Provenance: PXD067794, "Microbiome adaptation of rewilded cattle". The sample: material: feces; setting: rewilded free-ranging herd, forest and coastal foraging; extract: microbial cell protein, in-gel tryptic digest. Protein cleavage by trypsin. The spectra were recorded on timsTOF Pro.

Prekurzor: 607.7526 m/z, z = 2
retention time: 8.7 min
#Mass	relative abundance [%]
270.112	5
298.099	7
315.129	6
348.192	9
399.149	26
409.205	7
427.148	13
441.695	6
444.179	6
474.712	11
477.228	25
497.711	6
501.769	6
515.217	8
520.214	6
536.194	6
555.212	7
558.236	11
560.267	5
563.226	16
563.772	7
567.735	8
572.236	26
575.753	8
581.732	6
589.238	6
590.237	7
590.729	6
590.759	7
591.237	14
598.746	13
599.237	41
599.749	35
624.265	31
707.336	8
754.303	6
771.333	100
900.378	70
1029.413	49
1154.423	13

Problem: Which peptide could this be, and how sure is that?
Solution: ANEEFM[Oxidation]ESNK
Est. probability: 0.99

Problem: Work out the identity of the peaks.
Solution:
348.19 → y3
477.23 → y4
624.27 → y5
771.33 → y6
900.38 → y7
1029.41 → y8
515.22 → y8^2+
572.24 → y9^2+
315.13 → b3
444.18 → b4
591.24 → b5
560.27 → y5-CH4SO
707.34 → y6-CH4SO
754.30 → y6-NH3
441.70 → y7-H2O^2+
563.23 → y9-H2O^2+
298.10 → b3-NH3
427.15 → b4-NH3
575.75 → p-CH4SO^2+
598.75 → p-H2O^2+
599.24 → p-NH3^2+

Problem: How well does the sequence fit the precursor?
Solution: The calculated m/z comes out at 607.7533, for an error of -1.2 ppm.

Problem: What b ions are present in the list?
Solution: b3, b4 and b5.